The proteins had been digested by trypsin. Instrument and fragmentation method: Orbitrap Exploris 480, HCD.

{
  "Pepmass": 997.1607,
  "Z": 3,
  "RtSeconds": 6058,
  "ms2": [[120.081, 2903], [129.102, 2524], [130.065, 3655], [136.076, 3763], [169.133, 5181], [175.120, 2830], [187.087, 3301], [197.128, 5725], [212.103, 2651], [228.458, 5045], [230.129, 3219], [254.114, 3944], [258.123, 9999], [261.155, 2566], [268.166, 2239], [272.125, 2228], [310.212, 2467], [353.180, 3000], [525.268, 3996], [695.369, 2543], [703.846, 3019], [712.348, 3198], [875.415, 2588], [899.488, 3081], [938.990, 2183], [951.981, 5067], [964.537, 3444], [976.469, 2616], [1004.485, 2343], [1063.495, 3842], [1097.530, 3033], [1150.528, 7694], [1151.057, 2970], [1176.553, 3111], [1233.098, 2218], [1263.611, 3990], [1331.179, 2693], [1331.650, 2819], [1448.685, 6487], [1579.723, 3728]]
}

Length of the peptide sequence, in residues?
It has 27 residues.

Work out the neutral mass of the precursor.
M = (m/z − 1.00728) × 3 = 2988.460 Da.

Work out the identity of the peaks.
y1 = 175.120, y6 = 712.348, y7 = 875.415, y8 = 976.469, y9 = 1063.495, y10 = 1150.528, y11 = 1263.611, y13 = 1448.685, y14 = 1579.723, y18++ = 1004.485, y19++ = 1097.530, y21++ = 1176.553, y22++ = 1233.098, y24++ = 1331.179, b2 = 258.123, a2 = 230.129, int. PV-CO = 169.133, int. PV = 197.128, int. APV = 268.166, int. PVI = 310.212, immonium Y = 136.076

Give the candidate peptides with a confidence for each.
- AWAPVISAWSIDLMGQLSSTYSGQHQR (confidence 0.99)

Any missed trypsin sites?
No site was missed.

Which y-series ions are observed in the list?
y1, y6, y7, y8, y9, y10, y11, y13, y14, y18, y19, y21, y22 and y24.

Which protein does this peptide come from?
Integrator complex subunit 5 (INTS5, Q6P9B9), residues 139 to 165.

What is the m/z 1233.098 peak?
m/z 1233.098 is y22++: the last 22 residues (ISAWSIDLMGQLSSTYSGQHQR), charge 2+.